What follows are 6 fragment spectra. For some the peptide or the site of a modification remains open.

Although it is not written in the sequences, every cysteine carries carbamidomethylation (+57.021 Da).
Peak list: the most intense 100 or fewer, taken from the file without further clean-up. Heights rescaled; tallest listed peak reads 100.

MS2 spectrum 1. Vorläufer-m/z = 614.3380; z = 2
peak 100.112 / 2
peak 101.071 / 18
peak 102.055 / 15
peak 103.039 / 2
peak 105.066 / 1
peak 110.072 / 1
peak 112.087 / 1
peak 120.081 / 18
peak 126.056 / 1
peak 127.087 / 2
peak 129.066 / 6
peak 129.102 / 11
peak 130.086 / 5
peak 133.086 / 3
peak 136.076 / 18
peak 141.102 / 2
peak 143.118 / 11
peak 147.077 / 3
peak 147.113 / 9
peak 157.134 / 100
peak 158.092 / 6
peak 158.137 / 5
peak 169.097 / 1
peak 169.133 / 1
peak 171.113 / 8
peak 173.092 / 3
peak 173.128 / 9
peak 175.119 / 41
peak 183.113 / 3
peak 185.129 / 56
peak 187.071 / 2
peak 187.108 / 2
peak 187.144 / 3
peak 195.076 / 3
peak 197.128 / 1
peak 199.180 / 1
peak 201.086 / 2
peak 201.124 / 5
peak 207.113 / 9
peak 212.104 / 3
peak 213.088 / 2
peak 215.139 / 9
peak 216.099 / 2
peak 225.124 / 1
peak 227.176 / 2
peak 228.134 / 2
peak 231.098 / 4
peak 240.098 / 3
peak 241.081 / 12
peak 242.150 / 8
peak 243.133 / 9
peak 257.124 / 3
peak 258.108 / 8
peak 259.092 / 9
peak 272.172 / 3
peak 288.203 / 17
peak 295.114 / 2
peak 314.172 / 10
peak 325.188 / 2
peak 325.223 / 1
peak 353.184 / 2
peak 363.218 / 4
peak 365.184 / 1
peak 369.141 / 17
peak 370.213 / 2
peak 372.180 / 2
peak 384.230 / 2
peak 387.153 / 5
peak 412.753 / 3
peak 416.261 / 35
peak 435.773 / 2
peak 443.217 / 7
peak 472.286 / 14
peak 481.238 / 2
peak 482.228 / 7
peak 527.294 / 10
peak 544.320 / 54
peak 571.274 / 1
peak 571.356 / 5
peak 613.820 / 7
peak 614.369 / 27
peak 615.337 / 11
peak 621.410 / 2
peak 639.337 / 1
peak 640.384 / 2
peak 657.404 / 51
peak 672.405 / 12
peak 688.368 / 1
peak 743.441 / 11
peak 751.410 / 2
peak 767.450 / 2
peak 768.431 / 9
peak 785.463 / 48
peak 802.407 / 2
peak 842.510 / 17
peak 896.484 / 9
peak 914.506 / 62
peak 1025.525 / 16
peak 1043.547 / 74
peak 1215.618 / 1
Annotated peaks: 175.119 -> y1; 288.203 -> y2; 416.261 -> y3; 544.320 -> y4; 657.404 -> y5; 785.463 -> y6; 443.217 -> b4; 571.274 -> b5; 158.092 -> y1-NH3; 527.294 -> y4-NH3; 640.384 -> y5-NH3; 768.431 -> y6-NH3; 187.108 -> a2; 101.071 -> imm. Q; 112.087 -> imm. R-NH3
Match: VDLDQLQQIR
Assignment confidence: secure, 99%
Molecular formula: C52H90N16O18 | Precursor error: -0.4 ppm

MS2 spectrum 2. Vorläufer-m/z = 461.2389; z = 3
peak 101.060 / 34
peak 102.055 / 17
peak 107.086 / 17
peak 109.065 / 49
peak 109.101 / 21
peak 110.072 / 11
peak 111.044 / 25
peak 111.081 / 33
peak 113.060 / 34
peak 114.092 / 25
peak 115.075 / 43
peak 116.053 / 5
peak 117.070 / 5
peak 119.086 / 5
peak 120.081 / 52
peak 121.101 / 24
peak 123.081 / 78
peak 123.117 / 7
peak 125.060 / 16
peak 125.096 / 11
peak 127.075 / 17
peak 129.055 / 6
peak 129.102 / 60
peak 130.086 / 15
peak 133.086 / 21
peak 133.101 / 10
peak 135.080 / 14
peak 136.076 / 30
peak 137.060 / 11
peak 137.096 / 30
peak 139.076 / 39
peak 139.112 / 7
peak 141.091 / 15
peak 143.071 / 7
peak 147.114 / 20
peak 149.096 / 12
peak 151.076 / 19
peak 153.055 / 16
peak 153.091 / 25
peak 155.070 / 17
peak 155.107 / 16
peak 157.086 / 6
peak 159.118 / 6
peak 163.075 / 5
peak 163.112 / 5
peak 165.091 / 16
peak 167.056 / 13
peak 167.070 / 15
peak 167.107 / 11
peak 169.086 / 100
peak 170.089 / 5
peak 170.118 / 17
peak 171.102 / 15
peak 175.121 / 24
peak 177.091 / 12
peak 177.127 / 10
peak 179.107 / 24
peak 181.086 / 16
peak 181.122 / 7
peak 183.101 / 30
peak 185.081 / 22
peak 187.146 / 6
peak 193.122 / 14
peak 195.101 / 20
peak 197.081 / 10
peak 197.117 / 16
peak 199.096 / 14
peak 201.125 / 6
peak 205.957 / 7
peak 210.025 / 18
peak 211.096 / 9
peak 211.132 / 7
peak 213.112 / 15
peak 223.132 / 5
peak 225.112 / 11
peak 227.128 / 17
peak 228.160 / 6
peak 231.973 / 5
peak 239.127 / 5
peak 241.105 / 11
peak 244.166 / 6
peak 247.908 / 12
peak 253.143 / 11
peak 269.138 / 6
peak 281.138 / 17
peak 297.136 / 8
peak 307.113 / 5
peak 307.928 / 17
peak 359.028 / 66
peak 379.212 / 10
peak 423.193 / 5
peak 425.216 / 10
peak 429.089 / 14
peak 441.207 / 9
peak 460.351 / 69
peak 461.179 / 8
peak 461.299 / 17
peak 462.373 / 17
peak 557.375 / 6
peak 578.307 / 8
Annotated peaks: 147.114 -> y1; 129.102 -> y1-H2O; 130.086 -> y1-NH3; 102.055 -> imm. E; 136.076 -> imm. Y
Match: LLAM[Oxidation]YLSSPENK
Assignment confidence: uncertain, 60%

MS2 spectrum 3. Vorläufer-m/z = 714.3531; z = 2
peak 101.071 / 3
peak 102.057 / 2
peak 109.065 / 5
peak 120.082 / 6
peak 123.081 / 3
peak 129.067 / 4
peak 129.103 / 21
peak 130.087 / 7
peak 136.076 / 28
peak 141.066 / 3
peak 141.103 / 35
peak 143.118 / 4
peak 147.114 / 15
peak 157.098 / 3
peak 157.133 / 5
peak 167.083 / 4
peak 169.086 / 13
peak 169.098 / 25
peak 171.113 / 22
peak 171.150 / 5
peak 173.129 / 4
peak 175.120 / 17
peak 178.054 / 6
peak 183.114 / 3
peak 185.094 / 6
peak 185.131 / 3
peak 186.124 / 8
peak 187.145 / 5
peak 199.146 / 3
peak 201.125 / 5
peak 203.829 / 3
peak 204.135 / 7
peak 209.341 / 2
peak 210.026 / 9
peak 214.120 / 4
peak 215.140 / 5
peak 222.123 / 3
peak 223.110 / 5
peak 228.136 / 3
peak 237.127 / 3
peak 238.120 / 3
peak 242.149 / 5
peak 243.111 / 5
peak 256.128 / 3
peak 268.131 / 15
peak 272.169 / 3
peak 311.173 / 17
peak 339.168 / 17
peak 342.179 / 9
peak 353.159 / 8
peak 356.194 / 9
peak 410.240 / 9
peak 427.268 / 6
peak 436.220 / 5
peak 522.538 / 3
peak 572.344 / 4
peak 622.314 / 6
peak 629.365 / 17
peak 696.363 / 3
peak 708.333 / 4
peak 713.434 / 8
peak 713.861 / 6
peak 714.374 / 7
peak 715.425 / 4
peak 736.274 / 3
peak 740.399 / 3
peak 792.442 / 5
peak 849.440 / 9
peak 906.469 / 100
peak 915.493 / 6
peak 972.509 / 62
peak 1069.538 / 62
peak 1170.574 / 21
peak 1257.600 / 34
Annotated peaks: 147.114 -> y1; 906.469 -> y7; 1069.538 -> y8; 1257.600 -> y10; 171.113 -> b2; 228.136 -> b3; 129.103 -> y1-H2O; 130.087 -> y1-NH3; 143.118 -> a2; 356.194 -> NQI internal; 101.071 -> imm. Q; 102.057 -> imm. E; 120.082 -> imm. F; 136.076 -> imm. Y
Match: AVGMYENQIFQK
Assignment confidence: probable, 90%
Molecular formula: C64H98N16O19S | Precursor error: +0.1 ppm

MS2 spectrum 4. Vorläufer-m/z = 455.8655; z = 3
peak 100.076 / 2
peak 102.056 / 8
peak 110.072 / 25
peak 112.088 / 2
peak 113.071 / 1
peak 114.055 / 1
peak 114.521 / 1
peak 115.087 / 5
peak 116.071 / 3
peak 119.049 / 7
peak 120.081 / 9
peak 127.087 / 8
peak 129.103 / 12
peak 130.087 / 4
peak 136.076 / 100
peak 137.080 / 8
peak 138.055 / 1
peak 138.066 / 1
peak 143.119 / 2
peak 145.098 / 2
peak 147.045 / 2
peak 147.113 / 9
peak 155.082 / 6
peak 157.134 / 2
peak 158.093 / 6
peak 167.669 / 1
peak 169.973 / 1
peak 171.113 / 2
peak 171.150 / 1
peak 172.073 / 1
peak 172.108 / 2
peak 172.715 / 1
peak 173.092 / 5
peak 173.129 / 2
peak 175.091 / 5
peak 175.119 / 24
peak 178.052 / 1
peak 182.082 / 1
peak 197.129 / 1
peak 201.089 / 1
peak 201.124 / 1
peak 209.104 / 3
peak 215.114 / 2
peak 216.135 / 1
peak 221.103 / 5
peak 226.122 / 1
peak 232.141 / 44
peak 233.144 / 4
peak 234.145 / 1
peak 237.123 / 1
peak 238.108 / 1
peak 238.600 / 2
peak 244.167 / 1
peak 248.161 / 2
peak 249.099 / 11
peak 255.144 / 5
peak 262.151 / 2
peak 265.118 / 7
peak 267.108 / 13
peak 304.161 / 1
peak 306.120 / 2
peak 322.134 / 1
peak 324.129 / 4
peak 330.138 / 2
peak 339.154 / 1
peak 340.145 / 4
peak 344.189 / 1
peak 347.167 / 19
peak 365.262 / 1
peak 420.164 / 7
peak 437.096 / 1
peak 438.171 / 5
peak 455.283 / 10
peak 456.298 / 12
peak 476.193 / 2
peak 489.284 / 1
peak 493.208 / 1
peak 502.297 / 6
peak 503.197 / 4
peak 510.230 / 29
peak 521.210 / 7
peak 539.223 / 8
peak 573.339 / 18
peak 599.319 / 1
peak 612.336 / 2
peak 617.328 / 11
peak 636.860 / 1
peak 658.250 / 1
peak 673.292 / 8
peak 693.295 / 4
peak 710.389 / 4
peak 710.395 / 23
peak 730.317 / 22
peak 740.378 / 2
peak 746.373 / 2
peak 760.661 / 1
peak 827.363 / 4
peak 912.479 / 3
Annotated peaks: 175.119 -> y1; 232.141 -> y2; 347.167 -> y3; 510.230 -> y4; 673.292 -> y5; 730.317 -> y6; 827.363 -> y7; 267.108 -> b2; 324.129 -> b3; 438.171 -> b4; 539.223 -> b5; 693.295 -> b7; 158.093 -> y1-NH3; 215.114 -> y2-NH3; 330.138 -> y3-NH3; 493.208 -> y4-NH3; 249.099 -> b2-H2O; 306.120 -> b3-H2O; 420.164 -> b4-H2O; 521.210 -> b5-H2O; 102.056 -> a1; 127.087 -> PG-CO internal; 155.082 -> PG internal; 172.073 -> GN internal; 110.072 -> imm. H; 112.088 -> imm. R-NH3; 136.076 -> imm. Y; 137.080 -> imm. Y isotope; 233.144 -> y2 isotope; 234.145 -> y2 2nd isotope
Match: EHGNTPGYYDGR
Assignment confidence: secure, 99%
Molecular formula: C58H80N18O21 | Precursor error: +0.1 ppm

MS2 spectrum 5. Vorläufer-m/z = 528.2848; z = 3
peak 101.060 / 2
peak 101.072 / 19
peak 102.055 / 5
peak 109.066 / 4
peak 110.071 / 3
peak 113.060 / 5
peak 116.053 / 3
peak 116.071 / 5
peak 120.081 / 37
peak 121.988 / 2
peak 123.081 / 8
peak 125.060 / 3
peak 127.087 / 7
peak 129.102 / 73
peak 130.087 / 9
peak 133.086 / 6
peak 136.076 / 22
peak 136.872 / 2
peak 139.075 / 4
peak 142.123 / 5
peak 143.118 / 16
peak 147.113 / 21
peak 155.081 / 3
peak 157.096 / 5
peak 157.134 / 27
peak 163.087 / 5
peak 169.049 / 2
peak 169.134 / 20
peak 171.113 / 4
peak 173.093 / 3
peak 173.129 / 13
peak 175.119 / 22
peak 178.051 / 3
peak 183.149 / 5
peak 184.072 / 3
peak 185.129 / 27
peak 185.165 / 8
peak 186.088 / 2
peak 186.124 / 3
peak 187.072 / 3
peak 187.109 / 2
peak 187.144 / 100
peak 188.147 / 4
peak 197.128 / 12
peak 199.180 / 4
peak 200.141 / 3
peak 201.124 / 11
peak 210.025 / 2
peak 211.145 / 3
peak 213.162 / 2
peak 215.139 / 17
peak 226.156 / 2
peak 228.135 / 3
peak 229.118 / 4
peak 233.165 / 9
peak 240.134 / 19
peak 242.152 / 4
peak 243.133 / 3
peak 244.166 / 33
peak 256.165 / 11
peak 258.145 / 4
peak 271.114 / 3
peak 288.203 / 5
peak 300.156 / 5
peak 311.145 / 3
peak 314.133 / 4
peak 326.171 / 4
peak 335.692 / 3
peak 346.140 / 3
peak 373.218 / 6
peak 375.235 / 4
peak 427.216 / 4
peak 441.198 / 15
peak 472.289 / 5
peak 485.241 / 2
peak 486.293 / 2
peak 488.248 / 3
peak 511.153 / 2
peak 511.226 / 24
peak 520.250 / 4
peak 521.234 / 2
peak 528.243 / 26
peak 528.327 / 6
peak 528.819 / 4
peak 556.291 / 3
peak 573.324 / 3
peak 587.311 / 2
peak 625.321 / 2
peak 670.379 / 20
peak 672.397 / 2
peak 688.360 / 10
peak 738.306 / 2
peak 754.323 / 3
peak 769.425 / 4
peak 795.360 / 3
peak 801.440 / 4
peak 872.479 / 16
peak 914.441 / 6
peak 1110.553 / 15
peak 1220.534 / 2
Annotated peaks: 147.113 -> y1; 244.166 -> y2; 486.293 -> y4; 573.324 -> y5; 670.379 -> y6; 335.692 -> y6^2+; 914.441 -> y8; 215.139 -> b2; 129.102 -> y1-H2O; 130.087 -> y1-NH3; 226.156 -> y2-H2O; 197.128 -> b2-H2O; 326.171 -> b3-H2O; 187.144 -> a2; 314.133 -> PSE internal; 427.216 -> PSEL internal; 441.198 -> PVED internal; 102.055 -> imm. E; 188.147 -> a2 isotope
Match: TIEKPVEDPSELPK as its M+1 isotope
Assignment confidence: probable, 90%
Molecular formula: C70H116N16O25

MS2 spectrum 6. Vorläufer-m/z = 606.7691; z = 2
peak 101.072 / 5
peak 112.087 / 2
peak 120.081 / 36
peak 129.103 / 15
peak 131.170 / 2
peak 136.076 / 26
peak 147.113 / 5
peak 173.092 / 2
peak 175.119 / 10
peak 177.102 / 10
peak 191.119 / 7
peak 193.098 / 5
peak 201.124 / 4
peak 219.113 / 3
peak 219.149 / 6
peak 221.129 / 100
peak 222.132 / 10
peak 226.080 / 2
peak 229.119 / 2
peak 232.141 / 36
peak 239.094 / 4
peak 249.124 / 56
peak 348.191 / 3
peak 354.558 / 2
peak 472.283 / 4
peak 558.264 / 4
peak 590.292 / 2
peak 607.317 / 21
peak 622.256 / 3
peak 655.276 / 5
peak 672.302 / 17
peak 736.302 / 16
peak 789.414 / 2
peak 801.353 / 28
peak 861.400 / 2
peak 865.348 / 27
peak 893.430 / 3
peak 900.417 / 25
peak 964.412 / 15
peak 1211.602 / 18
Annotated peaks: 175.119 -> y1; 232.141 -> y2; 622.256 -> y6; 736.302 -> y7; 865.348 -> y8; 964.412 -> y9; 249.124 -> b2; 348.191 -> b3; 558.264 -> y6-CH4SO; 672.302 -> y7-CH4SO; 801.353 -> y8-CH4SO; 900.417 -> y9-CH4SO; 221.129 -> a2; 201.124 -> VE-CO internal; 229.119 -> VE internal; 112.087 -> imm. R-NH3; 120.081 -> imm. F; 222.132 -> a2 isotope
Match: TFVENGM[Oxidation]ADGR
Assignment confidence: secure, 99%
Molecular formula: C49H77N15O19S | Precursor error: -0.4 ppm

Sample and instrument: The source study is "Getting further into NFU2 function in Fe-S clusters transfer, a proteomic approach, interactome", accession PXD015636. The sample derives from Arabidopsis thaliana. enzyme=trypsin. The measurements were made on Q Exactive. Where isotope peaks gave a fragment's charge, it was converted to its singly charged m/z.